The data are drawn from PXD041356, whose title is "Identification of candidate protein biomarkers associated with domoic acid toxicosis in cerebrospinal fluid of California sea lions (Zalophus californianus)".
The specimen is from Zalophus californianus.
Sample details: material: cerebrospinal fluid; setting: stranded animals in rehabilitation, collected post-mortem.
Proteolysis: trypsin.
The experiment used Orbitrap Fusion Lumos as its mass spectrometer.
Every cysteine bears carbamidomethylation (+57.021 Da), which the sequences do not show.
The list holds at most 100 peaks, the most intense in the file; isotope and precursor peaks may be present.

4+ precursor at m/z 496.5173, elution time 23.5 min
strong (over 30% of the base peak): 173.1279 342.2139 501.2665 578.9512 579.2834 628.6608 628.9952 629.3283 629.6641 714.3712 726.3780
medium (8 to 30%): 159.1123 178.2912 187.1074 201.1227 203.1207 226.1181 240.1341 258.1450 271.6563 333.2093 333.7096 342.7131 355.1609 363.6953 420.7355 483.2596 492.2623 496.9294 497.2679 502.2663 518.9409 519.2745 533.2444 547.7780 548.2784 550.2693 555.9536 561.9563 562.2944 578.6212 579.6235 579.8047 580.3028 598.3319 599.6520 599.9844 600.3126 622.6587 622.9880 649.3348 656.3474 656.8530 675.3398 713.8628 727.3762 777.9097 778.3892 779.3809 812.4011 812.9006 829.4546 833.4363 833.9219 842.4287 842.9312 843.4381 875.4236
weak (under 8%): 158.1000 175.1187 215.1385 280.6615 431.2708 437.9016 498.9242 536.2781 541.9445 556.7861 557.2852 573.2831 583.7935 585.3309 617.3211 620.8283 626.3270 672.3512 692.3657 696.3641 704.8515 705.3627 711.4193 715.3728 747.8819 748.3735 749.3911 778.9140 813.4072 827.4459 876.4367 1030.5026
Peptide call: VSLEKDAKEEKPQPQEK (prob. 0.99)
Modified residues: none | Monoisotopic mass: 1982.0320 Da | Mass error: +4.1 ppm | Share of listed intensity explained: 49% | Cleavages seen: 11 of 16 | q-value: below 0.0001 | Neutral mass: 1982.040 Da | Stretches of unproven order: E10-K11, P12-Q13, P14-K17
Assignments:
ion	m/z
y(16)(3+)	628.6608
y(16)(3+)+i	628.9952
y(6)	726.3780
y(4)	501.2665
y(16)(3+)+2i	629.3283
y(16)(3+)+3i	629.6641
y(15)(3+)+i	599.9844
y(15)(3+)	599.6520
y(6)+i	727.3762
y(14)(2+)+i	842.9312
a(2)	159.1123
y(13)(2+)	777.9097
y(13)(3+)	518.9409
y(12)(2+)	713.8628
y(14)(2+)	842.4287
b(2)	187.1074
y(13)(3+)+i	519.2745
y(4)+i	502.2663
y(8)(2+)	492.2623
y(11)(2+)	656.3474
y(2)-H2O	258.1450
y(11)(2+)+i	656.8530
y(14)(3+)+i	562.2944
y(14)(2+)+2i	843.4381
y(6)(2+)	363.6953
internal-PQE	355.1609
y(4)-H2O	483.2596
y(14)(3+)	561.9563
y(9)-H2O(2+)	547.7780
y(14)-NH3(2+)	833.9219
y(9)-H2O(2+)+i	548.2784
y(9)(2+)+i	557.2852
y(9)(2+)	556.7861
y(12)-H2O(2+)	704.8515
b(6)	672.3512
y(10)(2+)	620.8283
y(11)(3+)	437.9016
Another precursor seems to contribute: RKPDTIEVQQM(ox)K (3+, m/z 496.93): y(4) 550.2693, b(5) 598.3319, y(5) 649.3348, b(6) 711.4193